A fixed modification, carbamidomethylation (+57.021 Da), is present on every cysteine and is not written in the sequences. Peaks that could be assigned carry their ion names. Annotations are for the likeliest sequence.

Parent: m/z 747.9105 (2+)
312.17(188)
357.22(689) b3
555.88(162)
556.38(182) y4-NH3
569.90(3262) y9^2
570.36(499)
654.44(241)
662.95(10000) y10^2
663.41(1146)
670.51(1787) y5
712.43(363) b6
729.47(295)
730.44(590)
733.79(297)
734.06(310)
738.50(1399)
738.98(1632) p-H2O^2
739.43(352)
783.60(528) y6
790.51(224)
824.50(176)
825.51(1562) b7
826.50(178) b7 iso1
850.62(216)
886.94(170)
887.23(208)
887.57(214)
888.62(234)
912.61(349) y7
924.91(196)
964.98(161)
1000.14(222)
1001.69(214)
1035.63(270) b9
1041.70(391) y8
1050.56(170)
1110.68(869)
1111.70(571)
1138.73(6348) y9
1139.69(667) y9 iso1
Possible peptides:
1. AVWPEELPLWVR | 0.99
Precursor error: +2.2 ppm; Backbone bonds with an ion: 7 of 11; Residues whose order the peaks leave open: A1-V2, P8-L9, W10-R12

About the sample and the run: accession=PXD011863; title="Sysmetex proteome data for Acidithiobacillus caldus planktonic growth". The sample material stems from Acidithiobacillus caldus. Protein cleavage by trypsin. Acquisition was done on LTQ Orbitrap Elite. Fragment m/z values are accurate only to about 0.5.